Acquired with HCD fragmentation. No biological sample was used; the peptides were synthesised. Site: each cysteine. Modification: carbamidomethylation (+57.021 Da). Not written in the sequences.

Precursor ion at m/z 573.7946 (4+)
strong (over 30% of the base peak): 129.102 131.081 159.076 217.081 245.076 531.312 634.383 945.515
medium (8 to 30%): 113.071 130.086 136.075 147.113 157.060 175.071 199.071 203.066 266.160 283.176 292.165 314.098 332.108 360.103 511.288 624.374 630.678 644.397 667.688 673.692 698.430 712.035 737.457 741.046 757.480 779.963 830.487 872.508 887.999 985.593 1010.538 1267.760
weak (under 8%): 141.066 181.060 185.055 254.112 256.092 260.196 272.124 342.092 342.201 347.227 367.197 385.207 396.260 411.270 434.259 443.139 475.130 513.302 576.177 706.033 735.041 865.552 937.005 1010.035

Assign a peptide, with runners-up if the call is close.
1. ASDEDDTYKPGKLDLLPSSLK (confident)

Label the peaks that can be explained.
y1-H2O (129.10), y1-NH3 (130.09), a2 (131.08), Y immonium (136.08), b2-H2O (141.07), y1 (147.11), internal SS-H2O (157.06), b2 (159.08), internal SS (175.07), internal SD-H2O (185.06), internal DT-H2O (199.07), internal SD (203.07), internal DT (217.08), internal DE (245.08), internal PSS-H2O (254.11), b3-H2O (256.09), y2 (260.20), y5^2+ (266.16), internal PSS (272.12), internal KPG (283.18), internal YK (292.17), internal SDE-H2O (314.10), internal SDE (332.11), internal DED-H2O (342.09), internal LDL (342.20), y3 (347.23), internal DED (360.10), internal LPSS (385.21), internal PGKL (396.26), internal KPGK (411.27), y4 (434.26), internal DEDD (475.13), internal PGKLD (511.29), y5-H2O (513.30), y5 (531.31), internal PGKLDL (624.37), y17^3+ (630.68), y12^2+ (634.38), y6 (644.40), y18^3+ (673.69), y13^2+ (698.43), y19^3+ (712.04), y20^3+ (741.05), y7 (757.48), y14^2+ (779.96), y15^2+ (830.49), y8 (872.51), y16^2+ (888.00), y17-NH3^2+ (937.01), y17^2+ (945.52), y9 (985.59), y18^2+ (1010.04), y18^2+ iso1 (1010.54), y12 (1267.76)